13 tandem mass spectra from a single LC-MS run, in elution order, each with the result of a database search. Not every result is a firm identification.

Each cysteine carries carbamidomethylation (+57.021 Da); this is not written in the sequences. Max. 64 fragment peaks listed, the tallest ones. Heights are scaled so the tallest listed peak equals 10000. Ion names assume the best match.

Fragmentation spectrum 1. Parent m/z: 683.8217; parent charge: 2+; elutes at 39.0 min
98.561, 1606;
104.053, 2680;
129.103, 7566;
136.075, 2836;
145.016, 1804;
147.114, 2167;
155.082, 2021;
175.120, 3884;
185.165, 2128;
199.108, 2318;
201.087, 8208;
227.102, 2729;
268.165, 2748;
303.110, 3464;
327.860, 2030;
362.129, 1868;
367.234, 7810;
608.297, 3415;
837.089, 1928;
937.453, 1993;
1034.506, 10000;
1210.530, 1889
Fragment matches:
m/z 175.120: y(1)
m/z 608.297: y(6)
m/z 937.453: y(9)
m/z 1034.506: y(10)
m/z 201.087: b(2)
m/z 104.053: M immonium
Putative peptide: EAMPETVSSSATR picked at isotope +1
Confidence: probable
Competing matches: none close

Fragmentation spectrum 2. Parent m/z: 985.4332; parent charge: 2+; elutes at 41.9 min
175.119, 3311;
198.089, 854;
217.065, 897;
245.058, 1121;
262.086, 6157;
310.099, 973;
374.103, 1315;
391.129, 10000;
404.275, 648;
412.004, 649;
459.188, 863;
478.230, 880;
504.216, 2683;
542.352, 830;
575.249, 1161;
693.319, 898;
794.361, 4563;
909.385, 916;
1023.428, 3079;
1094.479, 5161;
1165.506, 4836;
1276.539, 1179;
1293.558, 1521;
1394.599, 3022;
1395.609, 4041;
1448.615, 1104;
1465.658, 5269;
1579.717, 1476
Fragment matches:
m/z 175.119: y(1)
m/z 1165.506: y(11)
m/z 1293.558: y(12)
m/z 1394.599: y(13)
m/z 1465.658: y(14)
m/z 262.086: b(2)
m/z 391.129: b(3)
m/z 504.216: b(4)
m/z 575.249: b(5)
m/z 1276.539: y(12)-NH3
m/z 1448.615: y(14)-NH3
m/z 198.089: b(2)-CH4SO
m/z 245.058: b(2)-NH3
m/z 374.103: b(3)-NH3
m/z 1395.609: y(13) isotope
Putative peptide: M(+15.99)NELATQSANDTNTTADR picked at isotope +1
Confidence: probable
Competing matches: none close

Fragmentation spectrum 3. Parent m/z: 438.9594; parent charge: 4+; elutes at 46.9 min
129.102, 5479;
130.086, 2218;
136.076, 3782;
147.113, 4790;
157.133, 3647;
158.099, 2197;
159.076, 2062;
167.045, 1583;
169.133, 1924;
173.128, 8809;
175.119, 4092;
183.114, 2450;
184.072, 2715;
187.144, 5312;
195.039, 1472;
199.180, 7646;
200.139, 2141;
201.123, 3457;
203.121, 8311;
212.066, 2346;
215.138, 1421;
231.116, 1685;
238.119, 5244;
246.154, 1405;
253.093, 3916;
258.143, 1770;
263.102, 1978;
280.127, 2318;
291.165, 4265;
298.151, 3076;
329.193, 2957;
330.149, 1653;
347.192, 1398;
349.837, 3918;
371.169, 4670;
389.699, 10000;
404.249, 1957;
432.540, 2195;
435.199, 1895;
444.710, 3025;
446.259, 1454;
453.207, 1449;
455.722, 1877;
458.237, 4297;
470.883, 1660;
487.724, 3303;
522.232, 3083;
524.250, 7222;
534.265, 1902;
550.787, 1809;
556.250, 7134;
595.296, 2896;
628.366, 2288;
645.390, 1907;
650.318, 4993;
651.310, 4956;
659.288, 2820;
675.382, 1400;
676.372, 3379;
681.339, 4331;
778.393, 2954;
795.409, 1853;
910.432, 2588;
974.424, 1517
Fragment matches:
m/z 175.119: y(1)
m/z 246.154: y(2)
m/z 522.232: y(4)
m/z 659.288: y(5)
m/z 330.149: y(5) 2+
m/z 974.424: y(8)
m/z 487.724: y(8) 2+
m/z 556.250: y(9) 2+
m/z 371.169: y(9) 3+
m/z 432.540: y(11) 3+
m/z 470.883: y(12) 3+
m/z 778.393: b(7)
m/z 389.699: b(7) 2+
m/z 329.193: y(3)-CH4SO
m/z 458.237: y(4)-CH4SO
m/z 595.296: y(5)-CH4SO
m/z 298.151: y(5)-CH4SO 2+
m/z 795.409: y(7)-CH4SO
m/z 910.432: y(8)-CH4SO
m/z 455.722: y(8)-CH4SO 2+
m/z 524.250: y(9)-CH4SO 2+
m/z 212.066: b(2)-NH3
m/z 453.207: HDTV internal
Putative peptide: NNLDAIHDTVHEM(+15.99)AR picked at isotope +1
Confidence: secure
Competing matches: none close

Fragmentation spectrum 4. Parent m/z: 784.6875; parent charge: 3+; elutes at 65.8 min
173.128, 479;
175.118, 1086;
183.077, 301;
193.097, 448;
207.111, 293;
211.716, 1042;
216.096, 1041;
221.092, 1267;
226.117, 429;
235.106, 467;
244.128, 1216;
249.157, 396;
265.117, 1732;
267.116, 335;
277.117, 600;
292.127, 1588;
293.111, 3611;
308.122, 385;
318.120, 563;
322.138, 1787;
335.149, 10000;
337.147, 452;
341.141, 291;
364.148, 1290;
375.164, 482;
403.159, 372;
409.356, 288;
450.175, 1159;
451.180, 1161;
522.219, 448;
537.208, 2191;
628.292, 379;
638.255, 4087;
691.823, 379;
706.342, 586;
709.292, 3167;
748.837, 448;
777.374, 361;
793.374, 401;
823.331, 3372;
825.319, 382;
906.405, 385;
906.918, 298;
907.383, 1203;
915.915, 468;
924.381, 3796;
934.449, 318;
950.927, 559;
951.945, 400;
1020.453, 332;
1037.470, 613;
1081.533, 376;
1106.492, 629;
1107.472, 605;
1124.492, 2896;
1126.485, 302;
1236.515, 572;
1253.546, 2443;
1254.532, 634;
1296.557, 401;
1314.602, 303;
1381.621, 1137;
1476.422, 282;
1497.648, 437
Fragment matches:
m/z 175.118: y(1)
m/z 335.149: y(2)
m/z 450.175: y(3)
m/z 537.208: y(4)
m/z 638.255: y(5)
m/z 709.292: y(6)
m/z 823.331: y(7)
m/z 924.381: y(8)
m/z 1037.470: y(9)
m/z 1124.492: y(10)
m/z 1253.546: y(11)
m/z 1381.621: y(12)
m/z 748.837: y(13) 2+
m/z 950.927: y(17) 2+
m/z 322.138: b(3)
m/z 451.180: b(4)
m/z 522.219: b(5)
m/z 318.120: y(2)-NH3
m/z 403.159: y(7)-H2O 2+
m/z 1020.453: y(9)-NH3
m/z 1106.492: y(10)-H2O
m/z 1107.472: y(10)-NH3
m/z 1236.515: y(11)-NH3
m/z 906.405: y(16)-H2O 2+
m/z 906.918: y(16)-NH3 2+
m/z 1296.557: b(12)-H2O
m/z 193.097: GY-CO internal
m/z 207.111: AY-CO internal
m/z 216.096: TN internal
m/z 221.092: GY internal
m/z 235.106: AY internal
m/z 244.128: DK internal
m/z 265.117: YE-CO internal
m/z 292.127: AGY internal
m/z 293.111: YE internal
m/z 364.148: AYE internal
Putative peptide: SAYEAGYIDKESLTNATSDCR picked at isotope +1
Confidence: secure
Competing matches: none close

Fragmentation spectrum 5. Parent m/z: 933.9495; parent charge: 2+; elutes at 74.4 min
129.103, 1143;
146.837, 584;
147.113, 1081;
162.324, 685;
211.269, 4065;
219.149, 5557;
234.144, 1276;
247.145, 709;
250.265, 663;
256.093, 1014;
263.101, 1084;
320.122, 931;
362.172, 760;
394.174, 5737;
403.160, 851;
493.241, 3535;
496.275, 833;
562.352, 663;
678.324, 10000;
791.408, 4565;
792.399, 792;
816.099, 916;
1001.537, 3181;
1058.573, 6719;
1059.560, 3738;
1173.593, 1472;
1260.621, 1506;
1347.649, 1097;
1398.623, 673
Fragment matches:
m/z 147.113: y(1)
m/z 234.144: y(2)
m/z 394.174: y(3)
m/z 493.241: y(4)
m/z 678.324: y(6)
m/z 791.408: y(7)
m/z 1001.537: y(9)
m/z 1058.573: y(10)
m/z 1173.593: y(11)
m/z 1260.621: y(12)
m/z 1347.649: y(13)
m/z 247.145: b(2)
m/z 362.172: b(3)
m/z 129.103: y(1)-H2O
m/z 219.149: a(2)
m/z 263.101: FD internal
m/z 320.122: FDG internal
Putative peptide: VFDGTSSN(+0.98)GPLLGQVCSK
Confidence: secure
Competing matches: none close

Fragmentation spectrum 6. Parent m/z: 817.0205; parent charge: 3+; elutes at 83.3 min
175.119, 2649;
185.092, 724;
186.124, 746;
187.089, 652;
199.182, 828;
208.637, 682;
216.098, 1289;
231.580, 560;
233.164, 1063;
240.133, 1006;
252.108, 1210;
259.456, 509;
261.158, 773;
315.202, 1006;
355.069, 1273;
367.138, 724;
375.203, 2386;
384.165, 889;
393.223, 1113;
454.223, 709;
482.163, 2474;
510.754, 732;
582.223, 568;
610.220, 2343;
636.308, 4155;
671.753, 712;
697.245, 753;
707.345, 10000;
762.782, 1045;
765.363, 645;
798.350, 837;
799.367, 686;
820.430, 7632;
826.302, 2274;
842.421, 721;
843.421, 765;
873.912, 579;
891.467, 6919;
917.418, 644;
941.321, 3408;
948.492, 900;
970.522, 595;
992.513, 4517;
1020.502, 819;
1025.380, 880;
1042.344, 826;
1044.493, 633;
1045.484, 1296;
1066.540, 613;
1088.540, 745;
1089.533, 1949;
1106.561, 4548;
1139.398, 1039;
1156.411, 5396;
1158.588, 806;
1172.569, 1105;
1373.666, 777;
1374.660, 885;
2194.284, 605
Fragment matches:
m/z 175.119: y(1)
m/z 393.223: y(3)
m/z 636.308: y(5)
m/z 707.345: y(6)
m/z 820.430: y(7)
m/z 891.467: y(8)
m/z 992.513: y(9)
m/z 1106.561: y(10)
m/z 252.108: b(2)
m/z 367.138: b(3)
m/z 482.163: b(4)
m/z 610.220: b(5)
m/z 826.302: b(7)
m/z 941.321: b(8)
m/z 1156.411: b(10)
m/z 671.753: b(11) 2+
m/z 1088.540: y(10)-H2O
m/z 1089.533: y(10)-NH3
m/z 582.223: a(5)
m/z 216.098: QS internal
Putative peptide: HNDDQSEDTNWNTAIANEAFR picked at isotope +1
Confidence: secure
Competing matches: none close

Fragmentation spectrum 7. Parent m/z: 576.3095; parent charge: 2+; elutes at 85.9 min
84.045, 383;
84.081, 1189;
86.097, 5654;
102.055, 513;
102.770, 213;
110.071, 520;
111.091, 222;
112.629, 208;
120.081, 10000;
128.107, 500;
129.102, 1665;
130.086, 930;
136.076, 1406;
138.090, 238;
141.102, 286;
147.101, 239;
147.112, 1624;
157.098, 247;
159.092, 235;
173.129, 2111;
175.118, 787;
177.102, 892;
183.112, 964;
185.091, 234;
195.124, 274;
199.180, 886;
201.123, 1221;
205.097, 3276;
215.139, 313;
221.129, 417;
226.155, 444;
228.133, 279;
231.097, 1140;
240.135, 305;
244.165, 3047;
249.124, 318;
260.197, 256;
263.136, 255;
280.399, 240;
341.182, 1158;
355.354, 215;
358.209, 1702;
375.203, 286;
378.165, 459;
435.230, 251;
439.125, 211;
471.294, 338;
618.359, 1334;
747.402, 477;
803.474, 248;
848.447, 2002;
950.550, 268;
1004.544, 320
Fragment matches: no ion series assigned
Putative peptide: no confident match

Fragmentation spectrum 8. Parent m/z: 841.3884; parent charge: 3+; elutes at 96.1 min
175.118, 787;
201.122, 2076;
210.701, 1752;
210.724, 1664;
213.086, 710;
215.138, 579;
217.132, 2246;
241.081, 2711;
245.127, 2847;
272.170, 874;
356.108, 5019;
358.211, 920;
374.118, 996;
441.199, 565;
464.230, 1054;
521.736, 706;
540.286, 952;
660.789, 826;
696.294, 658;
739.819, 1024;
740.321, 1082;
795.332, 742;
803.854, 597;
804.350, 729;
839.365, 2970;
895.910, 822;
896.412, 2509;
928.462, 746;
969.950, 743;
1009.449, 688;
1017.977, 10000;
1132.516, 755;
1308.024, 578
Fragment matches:
m/z 175.118: y(1)
m/z 272.170: y(2)
m/z 540.286: y(5)
m/z 464.230: y(8) 2+
m/z 521.736: y(9) 2+
m/z 660.789: y(11) 2+
m/z 739.819: y(13) 2+
m/z 803.854: y(14) 2+
m/z 839.365: y(15) 2+
m/z 895.910: y(16) 2+
m/z 1017.977: y(18) 2+
m/z 374.118: b(3)
m/z 795.332: y(14)-NH3 2+
m/z 1009.449: y(18)-NH3 2+
m/z 241.081: b(2)-H2O
m/z 356.108: b(3)-H2O
m/z 217.132: PF-CO internal
m/z 245.127: PF internal
m/z 358.211: IPF internal
m/z 740.321: y(13) 2+ isotope
m/z 804.350: y(14) 2+ isotope
m/z 896.412: y(16) 2+ isotope
Putative peptide: EEDIPFLAQSAYDDACRPGNPR picked at isotope +1
Confidence: secure
Competing matches: none close

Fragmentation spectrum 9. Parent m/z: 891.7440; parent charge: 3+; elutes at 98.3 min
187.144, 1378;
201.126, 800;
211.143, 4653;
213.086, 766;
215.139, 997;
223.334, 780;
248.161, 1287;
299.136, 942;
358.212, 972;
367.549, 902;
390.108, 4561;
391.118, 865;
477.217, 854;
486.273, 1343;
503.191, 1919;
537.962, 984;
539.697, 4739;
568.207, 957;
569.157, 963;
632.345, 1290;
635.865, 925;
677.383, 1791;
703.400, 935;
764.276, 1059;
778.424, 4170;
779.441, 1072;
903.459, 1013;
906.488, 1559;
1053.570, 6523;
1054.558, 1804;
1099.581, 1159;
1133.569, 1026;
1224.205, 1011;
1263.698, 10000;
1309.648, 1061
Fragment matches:
m/z 248.161: y(2)
m/z 677.383: y(7)
m/z 778.424: y(8)
m/z 906.488: y(9)
m/z 1053.570: y(10)
m/z 1263.698: y(12)
m/z 632.345: y(12) 2+
m/z 390.108: b(3)
m/z 503.191: b(4)
m/z 764.276: b(6)
m/z 187.144: TL-CO internal
m/z 211.143: IP internal
m/z 215.139: TL internal
m/z 358.212: PLF internal
m/z 486.273: PLFQ internal
Putative peptide: CNDICTENAGCIPLFQTGSATLTK picked at isotope +2
Confidence: probable
Competing matches: none close

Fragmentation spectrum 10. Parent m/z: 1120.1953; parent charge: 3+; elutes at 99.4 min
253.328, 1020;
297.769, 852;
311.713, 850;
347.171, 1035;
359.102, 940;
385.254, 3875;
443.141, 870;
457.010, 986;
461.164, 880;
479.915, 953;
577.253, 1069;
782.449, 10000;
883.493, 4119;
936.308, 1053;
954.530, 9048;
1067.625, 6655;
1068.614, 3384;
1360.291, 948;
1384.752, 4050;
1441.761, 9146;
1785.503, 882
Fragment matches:
m/z 385.254: y(3)
m/z 782.449: y(7)
m/z 883.493: y(8)
m/z 954.530: y(9)
m/z 1067.625: y(10)
m/z 1384.752: y(13)
m/z 1441.761: y(14)
Putative peptide: NICSEYGEYNIQCNGIGPGYIATPQTAPLR picked at isotope +2
Confidence: uncertain
Competing matches: NICSEYGEYNIQCNGLGPGYIATPQTAPLR picked at isotope +2 [outside chance]

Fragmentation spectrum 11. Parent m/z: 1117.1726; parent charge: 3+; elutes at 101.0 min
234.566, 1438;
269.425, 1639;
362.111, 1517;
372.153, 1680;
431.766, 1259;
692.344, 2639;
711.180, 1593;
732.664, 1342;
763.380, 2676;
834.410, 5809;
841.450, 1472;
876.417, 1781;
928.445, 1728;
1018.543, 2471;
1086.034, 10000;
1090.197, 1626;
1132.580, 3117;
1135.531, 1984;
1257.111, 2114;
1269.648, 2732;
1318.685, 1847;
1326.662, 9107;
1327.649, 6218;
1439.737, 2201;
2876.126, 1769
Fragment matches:
m/z 692.344: y(6)
m/z 763.380: y(7)
m/z 834.410: y(8)
m/z 1018.543: y(10)
m/z 1132.580: y(11)
m/z 1269.648: y(12)
m/z 1326.662: y(13)
m/z 1439.737: y(14)
m/z 928.445: y(18) 2+
m/z 1086.034: y(21) 2+
m/z 1257.111: y(24) 2+
m/z 876.417: y(17)-NH3 2+
m/z 372.153: b(3)-H2O
Putative peptide: ELM(+15.99)NGCDNLDPAFSEEAIGHNALAAGFQGQR picked at isotope +1
Confidence: probable
Competing matches: none close

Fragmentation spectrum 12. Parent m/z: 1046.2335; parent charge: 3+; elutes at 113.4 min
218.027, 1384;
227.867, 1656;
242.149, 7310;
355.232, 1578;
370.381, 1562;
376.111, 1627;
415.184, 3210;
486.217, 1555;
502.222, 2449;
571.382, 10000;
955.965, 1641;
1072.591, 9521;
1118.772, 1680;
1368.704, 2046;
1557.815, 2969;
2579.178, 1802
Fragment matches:
m/z 571.382: y(5)
m/z 1072.591: y(10)
m/z 1557.815: y(15)
m/z 242.149: b(2)
m/z 355.232: b(3)
m/z 415.184: PTTD internal
m/z 486.217: PTTDA internal
Putative peptide: IQLLDGDKVVSEAPLPTTDAPAAFDPTLLK picked at isotope +1
Confidence: uncertain
Competing matches: none close

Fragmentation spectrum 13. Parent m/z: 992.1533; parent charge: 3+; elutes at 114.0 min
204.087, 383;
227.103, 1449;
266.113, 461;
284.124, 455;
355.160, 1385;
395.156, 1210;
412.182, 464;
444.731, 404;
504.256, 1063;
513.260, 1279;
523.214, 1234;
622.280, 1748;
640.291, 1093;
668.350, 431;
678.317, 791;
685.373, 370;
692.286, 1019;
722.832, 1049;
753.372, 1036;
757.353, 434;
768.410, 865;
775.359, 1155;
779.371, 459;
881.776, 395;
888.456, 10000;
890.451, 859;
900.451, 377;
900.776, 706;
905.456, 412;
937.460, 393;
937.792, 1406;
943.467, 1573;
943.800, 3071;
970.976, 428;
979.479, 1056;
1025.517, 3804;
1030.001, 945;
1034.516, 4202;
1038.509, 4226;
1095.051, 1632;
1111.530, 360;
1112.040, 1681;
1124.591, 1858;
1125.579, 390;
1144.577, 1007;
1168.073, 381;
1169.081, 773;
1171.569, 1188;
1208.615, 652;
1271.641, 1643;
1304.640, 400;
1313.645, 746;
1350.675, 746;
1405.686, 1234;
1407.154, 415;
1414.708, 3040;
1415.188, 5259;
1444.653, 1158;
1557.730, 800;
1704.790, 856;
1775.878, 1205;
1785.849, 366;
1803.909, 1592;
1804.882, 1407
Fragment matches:
m/z 1313.645: y(10)
m/z 1444.653: b(15)
m/z 1557.730: b(16)
m/z 1350.675: y(11)-CH4SO
Putative peptide: DANGINSNATSASLQLTQSIFDM(+15.99)SKWR picked at isotope +3
Confidence: uncertain
Competing matches: none close

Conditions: Multi-omics study (metagenomics, metatranscriptomics, metabolomics and metaproteomics) of fecal microbiomes from people with Parkinson's disease, people with idiopathic REM sleep behaviour disorder (a prodrome of Parkinson's disease) and healthy controls. These runs are label-free metaproteomics of stool samples, aimed at functional differences of the gut microbiome between the groups. Experimental condition: organism: human gut metagenome; material: feces. Proteins were subjected to digestion with trypsin. Instrument: Q Exactive HF.